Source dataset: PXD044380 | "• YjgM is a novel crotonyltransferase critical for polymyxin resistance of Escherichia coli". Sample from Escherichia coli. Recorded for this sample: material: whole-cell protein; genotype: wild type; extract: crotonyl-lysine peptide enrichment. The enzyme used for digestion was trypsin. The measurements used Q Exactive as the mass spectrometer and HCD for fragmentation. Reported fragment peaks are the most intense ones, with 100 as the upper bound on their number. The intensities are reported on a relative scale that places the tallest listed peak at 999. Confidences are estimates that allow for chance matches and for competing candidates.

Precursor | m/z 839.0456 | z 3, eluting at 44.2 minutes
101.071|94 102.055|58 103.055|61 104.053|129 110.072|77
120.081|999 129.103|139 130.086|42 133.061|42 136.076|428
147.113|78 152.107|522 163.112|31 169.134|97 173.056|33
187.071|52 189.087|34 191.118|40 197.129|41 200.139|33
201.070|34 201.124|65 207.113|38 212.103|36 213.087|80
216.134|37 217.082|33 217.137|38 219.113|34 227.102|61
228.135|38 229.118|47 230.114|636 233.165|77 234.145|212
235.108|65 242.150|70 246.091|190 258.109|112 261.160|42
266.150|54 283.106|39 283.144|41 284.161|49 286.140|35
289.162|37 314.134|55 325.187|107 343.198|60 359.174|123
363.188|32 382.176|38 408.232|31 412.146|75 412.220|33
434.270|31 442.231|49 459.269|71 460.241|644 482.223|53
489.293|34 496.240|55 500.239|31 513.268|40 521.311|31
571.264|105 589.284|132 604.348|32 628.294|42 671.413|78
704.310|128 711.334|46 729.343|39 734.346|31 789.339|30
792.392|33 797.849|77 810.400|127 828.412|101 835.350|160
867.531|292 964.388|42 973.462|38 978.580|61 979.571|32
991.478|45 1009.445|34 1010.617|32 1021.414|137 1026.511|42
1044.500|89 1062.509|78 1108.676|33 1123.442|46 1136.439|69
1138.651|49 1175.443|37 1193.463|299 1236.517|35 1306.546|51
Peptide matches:
- DTSK[Crotonyl]QTVYAFLGDGEMDEPESK (firm)
Mods: crotonylation on K4; Elemental formula: C108H163N25O42S; Calculated monoisotopic mass: 2514.1108 Da; Intensity explained: 67%; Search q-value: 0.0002; Source protein: Pyruvate dehydrogenase E1 component (aceE, P0AFG9); Residues: 219-240; Neutral mass: 2514.115 Da; Order not shown by the fragments: D1-T2, S3-K4
Peak identities: 101.071 Imm-Q, 102.055 Imm-E, 104.053 Imm-M, 120.081 Imm-F, 129.103 y1-H2O, 130.086 y1-NH3, 136.076 Imm-Y, 147.113 y1, 173.056 internal GD, 187.071 internal GE, 189.087 a2, 191.118 internal AF-CO, 201.124 internal TV, 207.113 internal YA-CO, 212.103 internal QT-H2O, 216.134 y2-H2O, 217.082 b2, 219.113 internal AF, 227.102 internal EP, 230.114 internal QT, 233.165 internal FL-CO, 234.145 y2, 235.108 internal YA, 261.160 internal FL, 266.150 internal SK[Crotonyl]-H2O, 284.161 internal SK[Crotonyl], 286.140 y5-H2O++, 314.134 internal PES, 325.187 internal K[Crotonyl]Q, 363.188 y3, 382.176 internal YAF, 412.220 internal SK[Crotonyl]Q, 442.231 y4-H2O, 460.241 y4, 482.223 b4-H2O, 496.240 b8++, 500.239 b4, 513.268 internal TSK[Crotonyl]Q, 589.284 y5, 628.294 b5, 704.310 y6, 711.334 b6-H2O, 729.343 b6, 810.400 b7-H2O, 828.412 b7, 835.350 y7, 964.388 y8, 973.462 b8-H2O, 991.478 b8, 1021.414 y9, 1044.500 b9-H2O, 1062.509 b9, 1136.439 y10, 1175.443 y11-H2O, 1193.463 y11, 1306.546 y12